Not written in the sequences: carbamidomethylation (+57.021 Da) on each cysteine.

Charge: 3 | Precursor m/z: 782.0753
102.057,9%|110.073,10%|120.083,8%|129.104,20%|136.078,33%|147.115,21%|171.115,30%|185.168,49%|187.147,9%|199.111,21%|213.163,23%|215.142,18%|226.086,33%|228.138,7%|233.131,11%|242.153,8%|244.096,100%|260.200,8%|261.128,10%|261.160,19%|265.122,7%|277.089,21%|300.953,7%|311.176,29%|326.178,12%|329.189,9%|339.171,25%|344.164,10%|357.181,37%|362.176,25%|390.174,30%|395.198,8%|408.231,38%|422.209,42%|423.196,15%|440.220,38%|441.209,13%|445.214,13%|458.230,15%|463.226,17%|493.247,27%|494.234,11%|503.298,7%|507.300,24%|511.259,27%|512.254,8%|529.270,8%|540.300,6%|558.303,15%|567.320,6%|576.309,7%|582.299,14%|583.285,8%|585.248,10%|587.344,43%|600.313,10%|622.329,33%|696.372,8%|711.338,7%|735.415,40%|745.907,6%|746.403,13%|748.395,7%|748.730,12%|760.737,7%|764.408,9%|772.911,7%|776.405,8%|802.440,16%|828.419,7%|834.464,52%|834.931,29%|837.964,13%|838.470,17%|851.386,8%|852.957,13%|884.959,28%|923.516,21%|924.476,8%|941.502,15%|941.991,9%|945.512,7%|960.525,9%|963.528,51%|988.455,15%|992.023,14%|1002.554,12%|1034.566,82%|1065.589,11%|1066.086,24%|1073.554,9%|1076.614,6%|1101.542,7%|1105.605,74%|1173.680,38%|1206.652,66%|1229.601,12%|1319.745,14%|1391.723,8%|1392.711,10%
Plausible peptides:
  TPYTITPDILGALHEDEAM[Oxidation]LK - 99%
Modified residues: oxidation on M19
Elemental formula: C104H166N24O35S
Theoretical neutral mass: 2343.1668 Da
Mass error: +15.9 ppm
Backbone bonds with an ion: 11 of 20
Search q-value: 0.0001
Protein's organism: Brochothrix thermosphacta
Order not fixed by the main ion series: T6-L10, G11-A12, E15-M19
Interpreted peaks:
ion	m/z
immonium Y	136.08
a2	171.12
y16++	884.96
b3	362.18
b2	199.11
y1	147.12
y1-H2O	129.10
b4	463.23
y8	988.46
b5-H2O	558.30
y17++	941.50
y18++	992.02
y16-CH4SO++	852.96
b4-H2O	445.21
y11	1229.60
y20+++ isotope	748.73
immonium H	110.07
b3-H2O	344.16
immonium E	102.06
y19++	1073.55
p-NH3+++	776.41
y7	851.39
y2	260.20
y20+++	748.40
p-CH4SO+++	760.74
y9	1101.54
b5	576.31
Probable co-eluting peptide: ENLTAAEVIDVFNK (2+, m/z 781.92): b2 244.10, y2 261.16, b3 357.18, y3 408.23, b4 458.23, y4 507.30, b5 529.27, y5 622.33, y6 735.42, b8 828.42, y8 963.53, y9 1034.57, y10 1105.61, y11 1206.65, y12 1319.75

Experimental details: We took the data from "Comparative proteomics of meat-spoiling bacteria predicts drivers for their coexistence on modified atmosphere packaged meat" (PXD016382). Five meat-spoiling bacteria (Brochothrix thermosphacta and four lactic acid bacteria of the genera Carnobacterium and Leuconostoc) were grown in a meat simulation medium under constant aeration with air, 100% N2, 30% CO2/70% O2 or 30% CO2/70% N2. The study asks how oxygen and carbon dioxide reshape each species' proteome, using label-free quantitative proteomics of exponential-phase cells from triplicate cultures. Proteins were digested with trypsin. Measured on Q Exactive HF-X (HCD).